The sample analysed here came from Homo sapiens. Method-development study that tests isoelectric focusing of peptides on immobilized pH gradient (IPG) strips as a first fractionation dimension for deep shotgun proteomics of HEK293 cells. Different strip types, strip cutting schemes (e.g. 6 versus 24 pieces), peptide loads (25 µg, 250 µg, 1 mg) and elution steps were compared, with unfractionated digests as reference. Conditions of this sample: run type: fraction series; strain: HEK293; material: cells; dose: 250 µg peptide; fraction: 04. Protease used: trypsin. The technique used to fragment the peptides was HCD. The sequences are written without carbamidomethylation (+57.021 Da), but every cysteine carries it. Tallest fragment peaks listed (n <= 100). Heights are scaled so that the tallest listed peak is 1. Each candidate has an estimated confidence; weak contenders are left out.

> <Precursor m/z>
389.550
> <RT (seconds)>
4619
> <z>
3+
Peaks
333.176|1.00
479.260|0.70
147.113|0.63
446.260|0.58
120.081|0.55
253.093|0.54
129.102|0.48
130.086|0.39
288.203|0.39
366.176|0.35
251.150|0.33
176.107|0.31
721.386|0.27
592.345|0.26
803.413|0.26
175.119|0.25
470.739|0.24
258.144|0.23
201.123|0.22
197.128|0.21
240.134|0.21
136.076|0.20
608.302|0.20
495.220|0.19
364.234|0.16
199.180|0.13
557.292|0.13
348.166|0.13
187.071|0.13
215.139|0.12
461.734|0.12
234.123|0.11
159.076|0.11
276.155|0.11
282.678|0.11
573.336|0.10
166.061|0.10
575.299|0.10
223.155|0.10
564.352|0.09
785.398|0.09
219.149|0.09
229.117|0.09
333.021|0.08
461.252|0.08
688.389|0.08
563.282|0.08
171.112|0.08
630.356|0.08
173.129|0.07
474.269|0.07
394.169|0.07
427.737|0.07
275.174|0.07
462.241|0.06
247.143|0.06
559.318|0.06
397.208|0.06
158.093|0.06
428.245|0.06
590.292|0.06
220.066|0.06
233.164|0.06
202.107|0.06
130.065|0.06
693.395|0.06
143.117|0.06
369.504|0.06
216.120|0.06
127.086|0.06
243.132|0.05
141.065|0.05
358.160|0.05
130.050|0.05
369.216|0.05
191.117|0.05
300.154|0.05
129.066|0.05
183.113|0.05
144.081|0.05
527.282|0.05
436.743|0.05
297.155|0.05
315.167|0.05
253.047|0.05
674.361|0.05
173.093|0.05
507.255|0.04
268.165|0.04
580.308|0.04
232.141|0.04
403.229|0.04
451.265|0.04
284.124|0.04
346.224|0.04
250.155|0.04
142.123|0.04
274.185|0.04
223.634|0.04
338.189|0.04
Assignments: 147.113: y1 +K | 276.155: y2 +E | 333.176: y3 +G | 446.260: y4 +I | 223.634: y4++ | 575.299: y5 +Q(+0.98) | 688.389: y6 +L | 803.413: y7 +D | 470.739: y8++ +H | 527.282: y9++ +L | 364.234: b3 +LLH | 479.260: b4 +D | 240.134: b4++ | 592.345: b5 +L | 721.386: b6 +Q(+0.98) | 129.102: y1-H2O | 130.086: y1-NH3 | 258.144: y2-H2O | 315.167: y3-H2O | 428.245: y4-H2O | 557.292: y5-H2O | 785.398: y7-H2O | 461.734: y8-H2O++ | 346.224: b3-H2O | 461.252: b4-H2O | 199.180: a2 | 451.265: a4 | 564.352: a5 | 693.395: a6 | 143.117: IG-CO internal | 159.076: GE-CO internal | 171.112: IG internal | 187.071: GE internal | 201.123: DL-CO internal | 215.139: LQ(+0.98)-CO internal | 223.155: LH-CO internal | 229.117: DL internal | 243.132: LQ(+0.98) internal | 251.150: LH internal | 253.093: HD internal | 300.154: Q(+0.98)IG internal | 358.160: DLQ(+0.98) internal | 366.176: LHD internal | 495.220: HDLQ(+0.98) internal
Best match: LLHDLQ(+0.98)IGEK
Conf.: very strong
PTMs: deamidation on Q6
Calculated mass: 1165.6343 Da
Bonds covered: 9 of 9
Species: Homo sapiens